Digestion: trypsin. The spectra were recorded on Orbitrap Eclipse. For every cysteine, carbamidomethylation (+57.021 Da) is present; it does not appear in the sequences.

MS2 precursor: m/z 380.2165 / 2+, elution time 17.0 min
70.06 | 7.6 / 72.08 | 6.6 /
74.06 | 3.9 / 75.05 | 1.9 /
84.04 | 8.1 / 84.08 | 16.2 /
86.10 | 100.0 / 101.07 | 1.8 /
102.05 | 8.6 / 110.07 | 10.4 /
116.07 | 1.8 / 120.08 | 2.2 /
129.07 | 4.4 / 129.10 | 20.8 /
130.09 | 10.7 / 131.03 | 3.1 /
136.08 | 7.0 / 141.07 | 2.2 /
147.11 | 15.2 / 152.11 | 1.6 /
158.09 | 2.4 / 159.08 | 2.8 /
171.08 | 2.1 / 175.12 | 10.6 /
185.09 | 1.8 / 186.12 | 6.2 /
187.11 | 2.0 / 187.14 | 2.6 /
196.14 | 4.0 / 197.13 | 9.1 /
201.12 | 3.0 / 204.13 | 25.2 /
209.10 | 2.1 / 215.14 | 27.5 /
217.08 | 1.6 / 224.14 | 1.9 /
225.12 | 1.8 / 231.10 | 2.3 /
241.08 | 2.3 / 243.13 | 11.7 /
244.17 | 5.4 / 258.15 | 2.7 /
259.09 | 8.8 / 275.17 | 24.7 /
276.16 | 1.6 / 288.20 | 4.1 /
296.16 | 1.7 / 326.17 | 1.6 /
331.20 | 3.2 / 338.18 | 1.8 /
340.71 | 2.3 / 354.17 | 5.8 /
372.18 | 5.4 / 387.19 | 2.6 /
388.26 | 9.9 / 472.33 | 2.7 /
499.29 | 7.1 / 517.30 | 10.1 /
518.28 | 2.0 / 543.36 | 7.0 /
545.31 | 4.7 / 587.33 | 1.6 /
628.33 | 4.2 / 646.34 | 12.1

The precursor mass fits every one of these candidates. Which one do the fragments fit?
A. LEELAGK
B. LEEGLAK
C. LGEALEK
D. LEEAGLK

Option A. How many b and y ions match? 8 for A, 6 for B, 3 for C and 6 for D.

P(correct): 99%
Peak assignments:
imm E-H2O	84.04
imm K-NH3	84.08
imm L/I	86.10
int AG-CO	101.07
imm E	102.05
int AG	129.07
y1-H2O+	129.10
y1-NH3+	130.09
y1+	147.11
y2-H2O+	186.12
y2-NH3+	187.11
y2+	204.13
a2+	215.14
b2-H2O+	225.12
int EE-CO	231.10
int EE-H2O	241.08
b2+	243.13
y3-NH3+	258.15
int EE	259.09
y3+	275.17
b3-H2O+	354.17
b3+	372.18
y4+	388.26
y5-H2O+	499.29
y5+	517.30
y6-H2O+	628.33
y6+	646.34